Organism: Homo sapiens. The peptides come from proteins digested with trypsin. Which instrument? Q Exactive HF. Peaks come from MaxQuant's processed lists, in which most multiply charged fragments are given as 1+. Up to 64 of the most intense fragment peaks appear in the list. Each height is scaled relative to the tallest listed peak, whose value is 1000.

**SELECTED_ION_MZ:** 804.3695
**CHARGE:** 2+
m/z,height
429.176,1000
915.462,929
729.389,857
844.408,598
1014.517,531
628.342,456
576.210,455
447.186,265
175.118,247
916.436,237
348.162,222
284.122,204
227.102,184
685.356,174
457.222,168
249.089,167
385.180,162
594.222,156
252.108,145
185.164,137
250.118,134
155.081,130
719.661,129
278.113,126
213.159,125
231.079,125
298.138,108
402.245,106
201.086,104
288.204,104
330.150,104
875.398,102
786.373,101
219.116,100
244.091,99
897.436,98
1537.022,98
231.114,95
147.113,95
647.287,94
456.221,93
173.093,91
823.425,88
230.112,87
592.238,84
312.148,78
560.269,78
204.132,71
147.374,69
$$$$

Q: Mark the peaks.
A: y1 at 175.118, int PE at 227.102, int TM(ox)-H2O at 231.079, int EN at 244.091, int TM(ox) at 249.089, y2 at 288.204, y3 at 402.245, b4-H2O at 429.176, b4 at 447.186, b5-H2O at 576.210, b5 at 594.222, y5 at 628.342, y6 at 729.389, y7 at 844.408, y8-H2O at 897.436, y8 at 915.462, y9 at 1014.517

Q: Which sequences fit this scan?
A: (pyro)-QSFTM(ox)VADTPENLR (very strong, 99%)

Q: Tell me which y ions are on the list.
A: y1, y2, y3, y5, y6, y7, y8 and y9.

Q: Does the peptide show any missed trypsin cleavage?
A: Zero missed sites.

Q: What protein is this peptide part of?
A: LIM and SH3 domain protein 1 (LASP1, Q14847), residues 60 to 73.